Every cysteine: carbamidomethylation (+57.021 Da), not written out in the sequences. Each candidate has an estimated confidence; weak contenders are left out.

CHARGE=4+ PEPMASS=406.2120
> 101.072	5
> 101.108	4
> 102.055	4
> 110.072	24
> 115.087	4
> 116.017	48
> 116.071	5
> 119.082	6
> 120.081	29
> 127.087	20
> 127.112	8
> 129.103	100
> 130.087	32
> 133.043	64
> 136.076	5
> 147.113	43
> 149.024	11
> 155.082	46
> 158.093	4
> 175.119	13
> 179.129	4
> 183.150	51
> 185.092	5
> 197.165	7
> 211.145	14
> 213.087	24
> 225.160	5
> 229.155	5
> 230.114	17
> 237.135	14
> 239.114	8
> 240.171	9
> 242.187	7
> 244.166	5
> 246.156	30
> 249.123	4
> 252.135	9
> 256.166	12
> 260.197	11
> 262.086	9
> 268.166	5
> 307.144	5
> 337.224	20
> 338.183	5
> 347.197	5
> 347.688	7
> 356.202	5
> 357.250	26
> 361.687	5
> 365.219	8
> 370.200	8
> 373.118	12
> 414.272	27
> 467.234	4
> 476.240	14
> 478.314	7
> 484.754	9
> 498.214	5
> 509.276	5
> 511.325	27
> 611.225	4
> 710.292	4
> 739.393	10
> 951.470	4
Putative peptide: KIVHTCPDCPGPIK
P(correct): 0.99
Lower-ranked matches: nothing close
Chemical formula: C70H116N20O20S2
Calculated mass: 1620.8116 Da
Protein's organism: Equus caballus
Order taken from the database: K1-I2, V3-H4, T5-C6, P7-D8
Annotation: 101.108 is a1, 110.072 is imm(H), 129.103 is y1-18, 130.087 is y1-17, 133.043 is imm(C(cam)), 147.113 is y1, 179.129 is y3^2, 225.160 is b2-17, 242.187 is b2, 252.135 is internal PGP, 256.166 is y5^2, 260.197 is y2, 268.166 is internal GPI, 338.183 is internal VHT, 357.250 is y3, 361.687 is b6-17^2, 365.219 is internal PGPI, 370.200 is b6^2, 373.118 is internal CPD, 414.272 is y4, 467.234 is b8-18^2, 476.240 is b8^2, 478.314 is b4, 498.214 is internal VHTC, 511.325 is y5, 739.393 is b6, 951.470 is b8

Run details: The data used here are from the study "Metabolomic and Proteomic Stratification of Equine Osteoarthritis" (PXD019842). The sample comes from Equus caballus. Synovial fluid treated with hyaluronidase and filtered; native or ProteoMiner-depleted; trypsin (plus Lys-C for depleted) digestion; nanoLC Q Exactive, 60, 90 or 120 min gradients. Conditions of this sample: material: synovial fluid; extract: native (no depletion). Proteins were digested with trypsin. What were the spectra measured on? Q Exactive.